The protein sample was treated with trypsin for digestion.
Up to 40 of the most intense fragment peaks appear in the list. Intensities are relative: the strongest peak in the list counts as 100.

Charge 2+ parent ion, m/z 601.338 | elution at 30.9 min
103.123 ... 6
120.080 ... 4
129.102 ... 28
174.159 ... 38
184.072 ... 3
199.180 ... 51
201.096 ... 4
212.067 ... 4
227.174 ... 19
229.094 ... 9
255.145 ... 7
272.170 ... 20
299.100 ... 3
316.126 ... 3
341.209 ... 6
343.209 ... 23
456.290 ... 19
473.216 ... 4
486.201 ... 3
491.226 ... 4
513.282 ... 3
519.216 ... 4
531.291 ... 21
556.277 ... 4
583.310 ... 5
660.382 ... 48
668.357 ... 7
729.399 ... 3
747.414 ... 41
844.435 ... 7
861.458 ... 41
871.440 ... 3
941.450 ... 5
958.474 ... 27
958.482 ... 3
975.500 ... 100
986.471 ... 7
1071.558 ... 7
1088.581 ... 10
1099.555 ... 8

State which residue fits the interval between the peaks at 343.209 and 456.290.
Spacing 113.081 -> leucine or isoleucine (L/I), residue mass 113.084.

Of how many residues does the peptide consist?
Residue count: 11.

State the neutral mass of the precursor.
With 1.00728 as the proton mass, (m/z − 1.00728) × 2 = 1200.661 Da.

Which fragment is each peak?
F immonium 120.080, a_2 199.180, int NN-28 201.096, b_2 227.174, int NN 229.094, y_2-17 255.145, y_2 272.170, int NNS 316.126, y_3 343.209, y_4 456.290, y_6 660.382, y_7-18 729.399, y_7 747.414, y_8-17 844.435, y_8 861.458, y_9-17 958.474, y_9 975.500, y_10-17 1071.558, y_10 1088.581

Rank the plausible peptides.
LLNNSGFIAPR (secure, 99%)

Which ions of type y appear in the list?
y2, y3, y4, y6, y7, y8, y9 and y10.

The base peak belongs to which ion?
The peak at m/z 975.500 is assigned to y_9, which represents the last 9 residues (NNSGFIAPR), charge 1+.